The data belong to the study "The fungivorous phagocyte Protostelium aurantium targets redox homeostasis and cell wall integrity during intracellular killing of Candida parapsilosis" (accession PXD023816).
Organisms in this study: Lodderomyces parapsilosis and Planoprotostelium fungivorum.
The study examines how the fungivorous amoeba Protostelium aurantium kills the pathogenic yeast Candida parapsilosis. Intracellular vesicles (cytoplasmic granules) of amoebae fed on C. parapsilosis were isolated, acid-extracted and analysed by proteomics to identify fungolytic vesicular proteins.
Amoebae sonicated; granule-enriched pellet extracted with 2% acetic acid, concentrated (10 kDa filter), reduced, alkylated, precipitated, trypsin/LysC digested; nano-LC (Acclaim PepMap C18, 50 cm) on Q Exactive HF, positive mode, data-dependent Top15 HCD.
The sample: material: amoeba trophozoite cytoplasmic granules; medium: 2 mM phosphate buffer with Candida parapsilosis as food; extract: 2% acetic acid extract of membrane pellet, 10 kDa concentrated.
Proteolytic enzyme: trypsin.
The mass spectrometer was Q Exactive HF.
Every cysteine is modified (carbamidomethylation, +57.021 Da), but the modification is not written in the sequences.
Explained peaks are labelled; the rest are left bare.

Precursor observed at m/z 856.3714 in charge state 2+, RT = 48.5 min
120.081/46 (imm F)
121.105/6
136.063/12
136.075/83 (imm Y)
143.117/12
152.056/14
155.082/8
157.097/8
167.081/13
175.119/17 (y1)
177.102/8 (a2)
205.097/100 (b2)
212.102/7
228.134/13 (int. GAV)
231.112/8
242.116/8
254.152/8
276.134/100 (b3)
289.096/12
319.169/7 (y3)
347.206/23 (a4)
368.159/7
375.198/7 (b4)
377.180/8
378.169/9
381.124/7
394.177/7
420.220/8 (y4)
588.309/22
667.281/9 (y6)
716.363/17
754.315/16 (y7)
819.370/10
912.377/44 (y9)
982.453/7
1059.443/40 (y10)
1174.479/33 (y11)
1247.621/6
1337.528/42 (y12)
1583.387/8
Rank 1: FGAVYDFGTSSCTGSR, 99%
Calculated monoisotopic mass: 1710.7308 Da | Error: -1.5 ppm | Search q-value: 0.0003 | From protein: Effector protein B, substrate of the Dot/Icm secretion system (PROFUN_01767, A0A2P6MWG5) | Residues: 467-482 | Measured neutral mass: 1710.728 Da | Order taken from the database: F1-G2, G8-T9, S11-C12, G14-S15